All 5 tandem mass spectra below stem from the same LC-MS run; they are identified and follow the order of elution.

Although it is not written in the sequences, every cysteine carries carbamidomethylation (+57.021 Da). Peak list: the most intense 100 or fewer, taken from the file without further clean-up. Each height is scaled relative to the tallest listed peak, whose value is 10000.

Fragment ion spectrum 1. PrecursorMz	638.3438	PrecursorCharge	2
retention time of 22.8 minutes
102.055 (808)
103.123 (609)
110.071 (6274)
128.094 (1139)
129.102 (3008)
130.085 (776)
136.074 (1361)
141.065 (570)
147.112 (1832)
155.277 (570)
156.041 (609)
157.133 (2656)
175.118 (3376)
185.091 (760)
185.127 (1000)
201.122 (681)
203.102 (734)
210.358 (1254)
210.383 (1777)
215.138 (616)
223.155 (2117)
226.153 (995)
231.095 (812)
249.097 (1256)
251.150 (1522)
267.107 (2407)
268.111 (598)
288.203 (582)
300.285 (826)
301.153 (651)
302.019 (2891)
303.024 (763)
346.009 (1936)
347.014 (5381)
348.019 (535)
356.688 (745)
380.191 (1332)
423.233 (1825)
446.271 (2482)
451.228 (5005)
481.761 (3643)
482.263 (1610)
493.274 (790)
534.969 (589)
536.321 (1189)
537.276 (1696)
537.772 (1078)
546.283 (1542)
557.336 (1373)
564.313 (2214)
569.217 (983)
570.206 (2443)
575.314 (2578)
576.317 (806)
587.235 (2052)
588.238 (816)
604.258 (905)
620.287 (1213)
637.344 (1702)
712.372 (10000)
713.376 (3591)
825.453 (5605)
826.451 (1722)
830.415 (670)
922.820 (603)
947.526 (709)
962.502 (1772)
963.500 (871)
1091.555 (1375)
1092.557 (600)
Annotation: y1 at 175.12, y2 at 288.20, y4 at 446.27, y5 at 575.31, y6 at 712.37, y6^2+ at 356.69, y7 at 825.45, y8 at 962.50, y8^2+ at 481.76, y9 at 1091.56, y9^2+ at 546.28, b2 at 185.13, b4 at 451.23, b5 at 564.31, b7 at 830.42, y9-18^2+ at 537.28, a2 at 157.13, a4 at 423.23, a5 at 536.32, internal-ET-28 at 203.10, internal-HI-28 at 223.16, internal-ET at 231.10, internal-EH-18 at 249.10, internal-HI at 251.15, internal-EH at 267.11, internal-LEH at 380.19, internal-LEHI at 493.27, imm(E) at 102.06, imm(H) at 110.07, internal-EH M+1 at 268.11, y8^2+ M+1 at 482.26, y9-18^2+ M+1 at 537.77, y5 M+1 at 576.32, y6 M+1 at 713.38, y7 M+1 at 826.45, y8 M+1 at 963.50, y9 M+1 at 1092.56
Possible identities:
1) ALEHIHETGLR [0.99]
Chemical formula: C55H90N18O17; Measured neutral mass: 1274.673 Da

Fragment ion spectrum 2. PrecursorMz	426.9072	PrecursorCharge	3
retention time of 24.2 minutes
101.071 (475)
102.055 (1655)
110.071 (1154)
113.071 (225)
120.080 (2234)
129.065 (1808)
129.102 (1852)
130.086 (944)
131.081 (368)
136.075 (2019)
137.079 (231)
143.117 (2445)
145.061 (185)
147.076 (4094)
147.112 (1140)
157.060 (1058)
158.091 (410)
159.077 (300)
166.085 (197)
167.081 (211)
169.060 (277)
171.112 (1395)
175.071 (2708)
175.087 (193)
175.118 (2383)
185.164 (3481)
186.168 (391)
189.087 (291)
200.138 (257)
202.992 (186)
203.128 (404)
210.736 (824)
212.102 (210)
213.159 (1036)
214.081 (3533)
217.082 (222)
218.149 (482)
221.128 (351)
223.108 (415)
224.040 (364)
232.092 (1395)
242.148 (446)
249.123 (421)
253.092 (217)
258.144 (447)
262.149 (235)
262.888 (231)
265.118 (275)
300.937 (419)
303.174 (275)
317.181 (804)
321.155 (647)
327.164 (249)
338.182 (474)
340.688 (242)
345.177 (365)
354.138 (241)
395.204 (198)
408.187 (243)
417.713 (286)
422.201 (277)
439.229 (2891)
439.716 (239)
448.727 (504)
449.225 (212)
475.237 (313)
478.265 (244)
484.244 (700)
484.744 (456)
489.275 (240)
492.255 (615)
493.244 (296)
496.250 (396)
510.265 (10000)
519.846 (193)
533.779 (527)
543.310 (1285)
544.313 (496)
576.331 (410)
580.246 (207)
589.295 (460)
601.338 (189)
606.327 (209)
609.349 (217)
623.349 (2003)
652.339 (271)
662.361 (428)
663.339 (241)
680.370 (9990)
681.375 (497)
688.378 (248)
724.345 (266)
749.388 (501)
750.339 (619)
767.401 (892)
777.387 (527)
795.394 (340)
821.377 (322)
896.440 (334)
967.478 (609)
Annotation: y1 at 147.11, y2 at 218.15, y5 at 543.31, y6 at 680.37, y6^2+ at 340.69, y7 at 795.39, y8 at 896.44, y8^2+ at 448.73, y9 at 967.48, y9^2+ at 484.24, y10^2+ at 533.78, b2 at 213.16, y1-18 at 129.10, y1-17 at 130.09, y2-18 at 200.14, y6-18 at 662.36, y6-17 at 663.34, y7-18 at 777.39, y8-18^2+ at 439.72, y9-18^2+ at 475.24, a2 at 185.16, internal-TDH at 354.14, imm(E) at 102.06, imm(H) at 110.07, a2 M+1 at 186.17, y8^2+ M+1 at 449.23, y9^2+ M+1 at 484.74, y5 M+1 at 544.31, y6 M+1 at 681.38
Possible identities:
1) VIVATDHPEVAK [0.99]
Chemical formula: C57H95N15O18; Measured neutral mass: 1277.700 Da

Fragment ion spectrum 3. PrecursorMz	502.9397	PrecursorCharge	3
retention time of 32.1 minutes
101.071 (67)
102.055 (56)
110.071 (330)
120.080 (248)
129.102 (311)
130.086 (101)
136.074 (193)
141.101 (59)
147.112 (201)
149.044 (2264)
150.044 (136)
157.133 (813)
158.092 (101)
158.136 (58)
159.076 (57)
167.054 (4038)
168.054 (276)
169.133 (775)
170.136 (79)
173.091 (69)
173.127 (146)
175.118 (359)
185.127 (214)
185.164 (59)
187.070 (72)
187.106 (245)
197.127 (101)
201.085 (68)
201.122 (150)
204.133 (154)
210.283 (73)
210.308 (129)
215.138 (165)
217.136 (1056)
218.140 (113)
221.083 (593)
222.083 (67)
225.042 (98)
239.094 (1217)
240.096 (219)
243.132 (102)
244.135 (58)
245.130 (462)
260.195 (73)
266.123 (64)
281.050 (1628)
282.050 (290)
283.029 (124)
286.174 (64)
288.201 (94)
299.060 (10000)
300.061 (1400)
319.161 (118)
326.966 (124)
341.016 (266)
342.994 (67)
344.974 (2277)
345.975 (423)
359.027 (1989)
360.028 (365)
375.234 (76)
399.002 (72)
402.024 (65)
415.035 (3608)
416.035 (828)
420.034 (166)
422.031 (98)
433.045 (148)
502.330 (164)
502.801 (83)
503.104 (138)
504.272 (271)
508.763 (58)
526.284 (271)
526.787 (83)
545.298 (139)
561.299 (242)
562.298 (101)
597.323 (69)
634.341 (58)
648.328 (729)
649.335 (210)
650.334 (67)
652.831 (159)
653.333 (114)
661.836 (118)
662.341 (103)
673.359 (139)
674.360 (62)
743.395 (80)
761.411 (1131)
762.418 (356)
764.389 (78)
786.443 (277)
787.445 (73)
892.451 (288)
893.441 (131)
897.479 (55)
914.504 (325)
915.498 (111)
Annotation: y1 at 175.12, y2 at 288.20, y4 at 545.30, y5 at 673.36, y6 at 786.44, y7 at 914.50, y8^2+ at 526.28, y10^2+ at 597.32, y11^2+ at 661.84, b2 at 185.13, y1-17 at 158.09, y7-17 at 897.48, y11-18^2+ at 652.83, a2 at 157.13, a3 at 286.17, imm(Q) at 101.07, imm(E) at 102.06, imm(H) at 110.07, a2 M+1 at 158.14, y8^2+ M+1 at 526.79, y11-18^2+ M+1 at 653.33, y11^2+ M+1 at 662.34, y5 M+1 at 674.36, y6 M+1 at 787.45
Possible identities:
1) AIEAAHQLQEQLR [0.90]
Chemical formula: C64H107N21O21; Measured neutral mass: 1505.797 Da

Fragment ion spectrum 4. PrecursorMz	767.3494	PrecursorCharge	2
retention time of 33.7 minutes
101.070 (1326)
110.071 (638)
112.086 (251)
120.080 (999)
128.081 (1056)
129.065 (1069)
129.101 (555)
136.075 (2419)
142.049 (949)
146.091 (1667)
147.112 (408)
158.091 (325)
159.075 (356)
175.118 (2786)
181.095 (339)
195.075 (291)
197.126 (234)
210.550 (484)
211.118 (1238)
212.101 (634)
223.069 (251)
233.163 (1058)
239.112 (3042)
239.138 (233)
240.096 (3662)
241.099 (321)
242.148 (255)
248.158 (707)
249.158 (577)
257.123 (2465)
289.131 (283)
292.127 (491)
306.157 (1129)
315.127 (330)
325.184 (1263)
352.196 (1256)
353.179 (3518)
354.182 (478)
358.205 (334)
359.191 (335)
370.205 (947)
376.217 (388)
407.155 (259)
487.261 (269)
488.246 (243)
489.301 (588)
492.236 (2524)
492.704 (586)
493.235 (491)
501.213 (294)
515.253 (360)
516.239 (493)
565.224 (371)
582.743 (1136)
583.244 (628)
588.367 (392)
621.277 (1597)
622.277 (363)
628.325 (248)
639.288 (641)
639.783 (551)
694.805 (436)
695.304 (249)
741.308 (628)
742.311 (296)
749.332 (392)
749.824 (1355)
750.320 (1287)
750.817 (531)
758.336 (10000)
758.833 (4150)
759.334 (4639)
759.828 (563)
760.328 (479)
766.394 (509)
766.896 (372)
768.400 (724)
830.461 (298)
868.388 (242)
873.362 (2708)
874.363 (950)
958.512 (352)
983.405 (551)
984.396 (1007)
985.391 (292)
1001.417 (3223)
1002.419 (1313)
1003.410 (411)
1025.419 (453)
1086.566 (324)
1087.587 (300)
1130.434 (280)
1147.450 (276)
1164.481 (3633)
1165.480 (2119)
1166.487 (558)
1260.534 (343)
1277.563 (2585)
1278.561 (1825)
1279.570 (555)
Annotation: y1 at 175.12, y2 at 306.16, y3 at 492.24, y4 at 621.28, y5 at 758.34, y6 at 873.36, y7 at 1001.42, y7^2+ at 501.21, y8 at 1164.48, y8^2+ at 582.74, y9 at 1277.56, y9^2+ at 639.29, b2 at 257.12, b3 at 370.21, y1-17 at 158.09, y2-17 at 289.13, y5-17 at 741.31, y7-18 at 983.41, y7-17 at 984.40, y7-17^2+ at 492.70, y8-17 at 1147.45, y9-17 at 1260.53, y10-17^2+ at 694.81, b2-18 at 239.11, b2-17 at 240.10, b3-18 at 352.20, b3-17 at 353.18, b4-18 at 515.25, b4-17 at 516.24, b8-17 at 1025.42, a1 at 101.07, internal-QL at 242.15, internal-YQ at 292.13, internal-YQD at 407.16, imm(H) at 110.07, imm(R-17) at 112.09, imm(Y) at 136.08, b2-17 M+1 at 241.10, b3-17 M+1 at 354.18, y3 M+1 at 493.24, y8^2+ M+1 at 583.24, y4 M+1 at 622.28, y10-17^2+ M+1 at 695.30, y5-17 M+1 at 742.31, y5 M+1 at 759.33, y6 M+1 at 874.36, y7-17 M+1 at 985.39, y7 M+1 at 1002.42, y8 M+1 at 1165.48, y8 M+2 at 1166.49, y9 M+1 at 1278.56, y9 M+2 at 1279.57
Possible identities:
1) QQLYQDHEWMR [0.99]
Chemical formula: C67H96N20O20S; Measured neutral mass: 1532.684 Da

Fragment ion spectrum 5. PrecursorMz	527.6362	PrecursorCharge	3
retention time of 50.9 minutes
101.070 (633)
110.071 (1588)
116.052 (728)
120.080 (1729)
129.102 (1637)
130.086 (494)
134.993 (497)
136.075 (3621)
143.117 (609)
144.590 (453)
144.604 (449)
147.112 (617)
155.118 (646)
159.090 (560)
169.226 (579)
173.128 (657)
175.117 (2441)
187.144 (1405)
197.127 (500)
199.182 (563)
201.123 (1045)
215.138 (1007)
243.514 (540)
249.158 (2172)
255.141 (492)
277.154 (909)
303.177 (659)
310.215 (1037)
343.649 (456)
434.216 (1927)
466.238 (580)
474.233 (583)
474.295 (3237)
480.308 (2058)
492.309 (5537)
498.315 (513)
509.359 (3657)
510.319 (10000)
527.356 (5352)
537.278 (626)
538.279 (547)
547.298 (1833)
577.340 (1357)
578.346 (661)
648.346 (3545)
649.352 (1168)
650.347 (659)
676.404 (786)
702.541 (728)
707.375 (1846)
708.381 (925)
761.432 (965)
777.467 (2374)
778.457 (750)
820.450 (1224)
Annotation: y1 at 175.12, y2 at 303.18, y3 at 434.22, y4 at 547.30, y5 at 648.35, y6 at 761.43, b2 at 215.14, b4 at 466.24, b5 at 537.28, b6 at 650.35, b7 at 707.38, b8 at 820.45, b2-18 at 197.13, a2 at 187.14, internal-TLMQ at 474.23, imm(Q) at 101.07, imm(H) at 110.07, y5 M+1 at 649.35, b7 M+1 at 708.38
Possible identities:
1) TLHNALGLLTLMQR [0.99]
Chemical formula: C69H121N21O19S; Measured neutral mass: 1579.887 Da

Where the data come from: Protein digestion was performed with trypsin. Tandem mass spectra were obtained on Q Exactive HF-X.